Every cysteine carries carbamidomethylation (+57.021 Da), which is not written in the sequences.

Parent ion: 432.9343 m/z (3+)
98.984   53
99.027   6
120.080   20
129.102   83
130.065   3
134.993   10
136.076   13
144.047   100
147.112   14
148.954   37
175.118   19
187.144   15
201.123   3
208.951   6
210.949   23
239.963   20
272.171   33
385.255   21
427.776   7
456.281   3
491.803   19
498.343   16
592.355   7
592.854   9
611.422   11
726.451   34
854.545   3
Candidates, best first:
* LTDLKDLLLPR | 0.70
* LTDLKDLILPR | 0.25
Explained peaks, taking the likeliest candidate:
175.118 → y1
187.144 → a2
272.171 → y2
385.255 → y3
427.776 → y7²⁺
498.343 → y4
592.355 → y10²⁺
592.854 → y10²⁺ iso1
611.422 → y5
726.451 → y6
854.545 → y7

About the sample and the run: Derived from Pseudomonas putida KT2440. Proteolysis: trypsin. For these measurements the instrument was LTQ Orbitrap XL.